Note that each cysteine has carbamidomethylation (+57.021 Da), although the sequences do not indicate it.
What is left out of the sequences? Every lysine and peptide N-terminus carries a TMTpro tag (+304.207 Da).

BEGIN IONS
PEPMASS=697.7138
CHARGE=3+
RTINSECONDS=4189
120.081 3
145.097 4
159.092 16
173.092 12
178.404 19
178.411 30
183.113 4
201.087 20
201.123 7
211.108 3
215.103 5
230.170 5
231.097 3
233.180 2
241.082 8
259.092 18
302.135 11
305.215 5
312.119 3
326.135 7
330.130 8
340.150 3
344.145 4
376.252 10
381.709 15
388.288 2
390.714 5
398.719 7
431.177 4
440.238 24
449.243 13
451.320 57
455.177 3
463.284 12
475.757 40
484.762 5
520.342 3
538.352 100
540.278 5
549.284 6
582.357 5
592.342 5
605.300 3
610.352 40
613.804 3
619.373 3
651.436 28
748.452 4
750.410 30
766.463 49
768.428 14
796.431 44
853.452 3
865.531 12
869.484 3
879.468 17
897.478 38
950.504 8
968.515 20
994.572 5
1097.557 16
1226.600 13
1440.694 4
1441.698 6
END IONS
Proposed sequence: ASFWTAEEVDLSK
Confidence in the match: confident
Modifications: only the fixed ones | Formula: C83[13C]14H149N17[15N]4O29 | Intensity explained: 73% | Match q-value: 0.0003 | Measured neutral mass: 2090.120 Da | Termini: one end was not made by the enzyme
Matched peaks: 120.081 imm. F, 145.097 internal-TA-28, 159.092 imm. W, 173.092 internal-TA, 183.113 internal-LS-18, 201.087 internal-AE, 201.123 internal-LS, 215.103 internal-VD, 231.097 internal-EE-28, 241.082 internal-EE-18, 259.092 internal-EE, 302.135 internal-TAE, 305.215 intact tag, 312.119 internal-AEE-18, 326.135 internal-EVD-18, 330.130 internal-AEE, 344.145 internal-EVD, 376.252 b1, 431.177 internal-TAEE, 451.320 y1, 463.284 b2, 520.342 y2-18, 538.352 y2, 582.357 a3, 592.342 b3-18, 610.352 b3, 651.436 y3, 748.452 y4-18, 766.463 y4, 796.431 b4, 865.531 y5, 869.484 a5, 879.468 b5-18, 897.478 b5, 950.504 b6-18, 968.515 b6, 994.572 y6, 1097.557 b7, 1226.600 b8, 1440.694 b10, 1441.698 b10 iso1

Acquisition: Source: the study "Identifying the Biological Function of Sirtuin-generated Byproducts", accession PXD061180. Organism: Homo sapiens. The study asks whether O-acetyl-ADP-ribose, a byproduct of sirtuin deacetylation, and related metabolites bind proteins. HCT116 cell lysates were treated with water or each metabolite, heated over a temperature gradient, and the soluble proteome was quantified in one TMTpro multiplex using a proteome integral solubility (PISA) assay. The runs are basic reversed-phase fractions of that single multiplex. Sample details: strain: HCT116; material: cell lysate; extract: soluble fraction after 48-58 °C heat gradient; multiplexed treatments: water control, O-acetyl-ADP-ribose, ADP-ribose, nicotinamide, NAD, AMP (1 mM each). Proteins were digested with trypsin. MS instrument: Orbitrap Fusion Lumos | fragmentation: HCD.